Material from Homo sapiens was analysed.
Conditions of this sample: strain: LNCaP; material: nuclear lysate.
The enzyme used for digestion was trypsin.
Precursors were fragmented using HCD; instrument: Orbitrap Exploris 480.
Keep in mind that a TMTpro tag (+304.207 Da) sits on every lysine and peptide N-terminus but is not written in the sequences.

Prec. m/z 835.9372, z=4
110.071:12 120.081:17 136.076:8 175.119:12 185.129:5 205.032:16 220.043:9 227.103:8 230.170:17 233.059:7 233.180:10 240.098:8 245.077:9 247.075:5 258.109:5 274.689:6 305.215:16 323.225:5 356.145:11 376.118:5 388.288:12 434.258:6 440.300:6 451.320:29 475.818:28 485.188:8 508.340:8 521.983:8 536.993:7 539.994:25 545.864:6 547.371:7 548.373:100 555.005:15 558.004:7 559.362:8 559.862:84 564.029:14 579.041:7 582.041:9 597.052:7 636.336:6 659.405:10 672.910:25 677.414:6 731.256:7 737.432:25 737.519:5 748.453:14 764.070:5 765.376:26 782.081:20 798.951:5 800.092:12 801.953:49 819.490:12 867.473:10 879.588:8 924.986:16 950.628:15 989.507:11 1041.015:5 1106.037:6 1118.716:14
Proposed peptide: KAAAPAPEEEMDECEQALAAEPK, 0.99
Molecular formula: C125[13C]21H237N29[15N]6O48S2
Matched intensity: 63%
Measured neutral mass: 3339.720 Da
Residues whose order the peaks leave open: P5-A6, P7-E8, E15-L18
Fragment matches: y1 at 451.320, y2 at 548.373, y2^2+ at 274.689, y3 at 677.414, y4 at 748.453, y5 at 819.490, b1 at 737.519, b3 at 879.588, b3^2+ at 440.300, b4 at 950.628, b4^2+ at 475.818, b6 at 1118.716, b6^2+ at 559.862, b8^2+ at 672.910, b9^2+ at 737.432, b10^2+ at 801.953, b11^2+ at 867.473, b12^2+ at 924.986, b13^2+ at 989.507, b14^2+ at 1041.015, y3-H2O at 659.405, int(AL) at 185.129, int(PE) at 227.103, int(EC) at 233.059, int(EQ-H2O) at 240.098, int(DE) at 245.077, int(MD) at 247.075, int(EQ) at 258.109, int(PEE) at 356.145, int(EMD) at 376.118, int(PEEE) at 485.188, int(PEEEMD) at 731.256, tag ion at 305.215